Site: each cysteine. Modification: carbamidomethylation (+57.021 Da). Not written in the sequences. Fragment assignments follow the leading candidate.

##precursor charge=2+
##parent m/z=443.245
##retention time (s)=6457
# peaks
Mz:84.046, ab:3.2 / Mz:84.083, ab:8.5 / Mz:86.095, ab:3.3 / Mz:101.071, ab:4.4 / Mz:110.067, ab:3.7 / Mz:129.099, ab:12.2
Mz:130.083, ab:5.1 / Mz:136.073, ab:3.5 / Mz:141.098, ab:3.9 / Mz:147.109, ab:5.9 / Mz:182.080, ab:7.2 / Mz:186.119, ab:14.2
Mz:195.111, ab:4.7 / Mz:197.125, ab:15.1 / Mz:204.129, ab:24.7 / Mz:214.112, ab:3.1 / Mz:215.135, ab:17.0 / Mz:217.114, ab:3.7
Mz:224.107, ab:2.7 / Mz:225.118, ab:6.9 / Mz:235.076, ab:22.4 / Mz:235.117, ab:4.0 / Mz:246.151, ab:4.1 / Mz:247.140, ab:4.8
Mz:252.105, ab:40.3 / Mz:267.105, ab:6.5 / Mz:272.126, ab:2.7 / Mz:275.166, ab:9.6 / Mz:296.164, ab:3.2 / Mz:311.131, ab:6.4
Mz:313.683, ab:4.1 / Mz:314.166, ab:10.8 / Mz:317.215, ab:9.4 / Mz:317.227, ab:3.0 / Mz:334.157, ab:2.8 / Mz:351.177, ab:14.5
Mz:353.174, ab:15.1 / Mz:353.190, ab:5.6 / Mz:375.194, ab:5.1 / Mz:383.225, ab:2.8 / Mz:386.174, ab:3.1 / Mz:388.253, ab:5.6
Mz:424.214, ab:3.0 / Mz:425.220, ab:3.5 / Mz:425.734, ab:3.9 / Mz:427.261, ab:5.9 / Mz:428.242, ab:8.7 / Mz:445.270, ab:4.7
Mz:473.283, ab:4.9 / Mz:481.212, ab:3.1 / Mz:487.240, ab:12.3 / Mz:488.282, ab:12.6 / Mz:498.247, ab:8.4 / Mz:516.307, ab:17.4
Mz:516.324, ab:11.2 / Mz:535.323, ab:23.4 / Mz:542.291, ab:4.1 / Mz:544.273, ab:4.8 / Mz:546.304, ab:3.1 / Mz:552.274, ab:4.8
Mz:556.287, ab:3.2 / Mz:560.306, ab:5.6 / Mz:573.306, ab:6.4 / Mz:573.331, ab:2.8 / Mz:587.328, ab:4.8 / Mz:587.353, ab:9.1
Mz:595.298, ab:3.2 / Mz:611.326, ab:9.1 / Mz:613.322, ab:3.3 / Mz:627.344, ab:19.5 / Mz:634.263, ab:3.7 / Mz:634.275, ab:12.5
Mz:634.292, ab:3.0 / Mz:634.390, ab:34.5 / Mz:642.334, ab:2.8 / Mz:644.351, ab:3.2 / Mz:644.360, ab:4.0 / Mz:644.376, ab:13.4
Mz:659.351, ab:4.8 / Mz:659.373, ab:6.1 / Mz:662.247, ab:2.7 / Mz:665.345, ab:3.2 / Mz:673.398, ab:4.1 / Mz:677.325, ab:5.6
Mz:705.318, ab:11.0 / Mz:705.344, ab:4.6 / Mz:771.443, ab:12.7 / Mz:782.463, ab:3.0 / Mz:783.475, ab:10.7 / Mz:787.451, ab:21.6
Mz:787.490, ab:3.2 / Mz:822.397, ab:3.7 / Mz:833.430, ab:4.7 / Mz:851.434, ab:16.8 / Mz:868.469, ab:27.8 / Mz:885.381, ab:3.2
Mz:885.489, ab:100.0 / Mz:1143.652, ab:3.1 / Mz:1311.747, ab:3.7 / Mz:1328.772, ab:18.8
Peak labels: 388.253 [y4], 535.323 [y5], 634.390 [y6], 771.443 [y7], 252.105 [b2], 351.177 [b3], 498.247 [b4], 611.326 [b5], 186.119 [y4-NH3(2+)], 481.212 [b4-NH3], 665.345 [b6-NH3], 885.489 [p], 86.095 [immonium L/I]
Candidate peptides: {"NHVFLAGK": "99%"}
Modifications: none
Molecular formula: C41H64N12O10
Theoretical neutral mass: 884.4868 Da
Intensity explained: 30%
Cleavages seen: 5 of 7
Taxon: Helicobacter pylori
Order not fixed by the main ion series: A6-K8

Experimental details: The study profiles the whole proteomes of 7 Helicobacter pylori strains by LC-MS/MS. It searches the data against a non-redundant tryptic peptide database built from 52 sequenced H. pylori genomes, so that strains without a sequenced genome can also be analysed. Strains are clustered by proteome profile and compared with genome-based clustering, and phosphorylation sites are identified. Conditions of this sample: organism: Helicobacter pylori. Cleaved with trypsin.